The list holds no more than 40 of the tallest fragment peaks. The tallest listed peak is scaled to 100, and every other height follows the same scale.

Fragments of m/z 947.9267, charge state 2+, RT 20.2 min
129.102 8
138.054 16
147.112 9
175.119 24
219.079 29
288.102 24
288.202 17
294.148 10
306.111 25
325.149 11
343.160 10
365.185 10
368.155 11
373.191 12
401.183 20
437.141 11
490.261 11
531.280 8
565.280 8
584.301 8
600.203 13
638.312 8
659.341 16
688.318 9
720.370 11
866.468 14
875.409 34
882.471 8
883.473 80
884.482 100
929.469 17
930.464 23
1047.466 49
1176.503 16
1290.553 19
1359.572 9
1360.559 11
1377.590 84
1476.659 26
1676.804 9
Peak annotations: y1 175.119 | y2 288.202 | y4 531.280 | y5 659.341 | y7 875.409 | y9 1047.466 | y10 1176.503 | y11 1290.553 | y12 1377.590 | y13 1476.659 | y15 1676.804 | b2 219.079 | b3 306.111 | y12-H2O 1359.572 | y12-NH3 1360.559 | b3-H2O 288.102 | b4-H2O 401.183
Peptide: AM[+15.9949]SLVSNEGDSEQNEIR
Conf.: 99%
Formula: C74H123N23O33S
Calculated mass: 1893.8374 Da
Share of listed intensity explained: 50%
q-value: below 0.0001
From protein: Inositol 1,4,5-trisphosphate-gated calcium channel ITPR2 (Itpr2, Q9Z329)
Position in protein: 2631-2647
Residues whose order the peaks leave open: A1-M2, G9-D10, S11-E12, N14-E15

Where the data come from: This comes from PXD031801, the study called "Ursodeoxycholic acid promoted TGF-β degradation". Sampled organism(s): Mus musculus. For digestion, trypsin was used. The fragmentation method was HCD, and the measurements were made on Orbitrap Fusion Lumos.